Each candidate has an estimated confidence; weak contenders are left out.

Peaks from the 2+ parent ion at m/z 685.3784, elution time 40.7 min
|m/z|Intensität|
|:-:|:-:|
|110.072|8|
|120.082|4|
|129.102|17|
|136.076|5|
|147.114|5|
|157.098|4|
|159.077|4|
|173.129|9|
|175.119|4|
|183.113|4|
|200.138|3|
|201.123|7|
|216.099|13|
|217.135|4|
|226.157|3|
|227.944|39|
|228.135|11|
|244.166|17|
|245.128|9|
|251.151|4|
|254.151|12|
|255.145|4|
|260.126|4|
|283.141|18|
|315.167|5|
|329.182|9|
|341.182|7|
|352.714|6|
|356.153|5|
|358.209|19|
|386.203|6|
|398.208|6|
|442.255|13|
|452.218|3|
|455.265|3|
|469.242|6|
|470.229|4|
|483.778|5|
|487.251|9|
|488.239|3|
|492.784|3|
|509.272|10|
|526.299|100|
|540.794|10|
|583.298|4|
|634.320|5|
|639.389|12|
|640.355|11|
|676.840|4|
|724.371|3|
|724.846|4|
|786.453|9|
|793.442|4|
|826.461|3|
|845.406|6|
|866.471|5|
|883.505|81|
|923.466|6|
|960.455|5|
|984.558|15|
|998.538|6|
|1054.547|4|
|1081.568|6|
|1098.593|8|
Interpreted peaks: 526.299 y(5); 883.505 y(8); 358.209 y(3); 283.141 internal PAN; 244.166 y(2); 129.102 y(1)-H2O; 984.558 y(9); 216.099 internal NT; 442.255 y(8)++; 254.151 b(3)-H2O; 639.389 y(6); 228.135 internal LN; 509.272 y(5)-NH3; 540.794 y(10)-H2O++; 786.453 y(7); 245.128 internal PF; 329.182 internal LNT; 173.129 internal SL-CO; 487.251 b(5); 1098.593 y(10); 201.123 internal SL; 341.182 y(3)-NH3; 469.242 b(5)-H2O; 1081.568 y(10)-NH3; 386.203 b(4); 483.778 y(9)-H2O++; 315.167 internal SLN; 147.114 y(1); 866.471 y(8)-NH3; 159.077 b(2); 470.229 b(5)-NH3; 183.113 internal SL-H2O; 120.082 imm. F; 217.135 internal PF-CO; 226.157 y(2)-H2O; 492.784 y(9)++; 455.265 internal PFIP; 200.138 internal LN-CO
Top candidate: ASLNTPFIPANPK
Match confidence: secure, 99%
Runners-up: nothing close
Mods: none; Matched intensity: 75%; Backbone bonds with an ion: 10 of 12; Measured neutral mass: 1368.742 Da; Order not shown by the fragments: A1-S2, P9-A10

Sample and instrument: Species listed for the study: Mus musculus and Heterocephalus glaber. Experimental condition: extract: in-gel tryptic digest. The proteins were cleaved with trypsin. The instrument was Orbitrap Exploris 480, and the fragmentation method was HCD.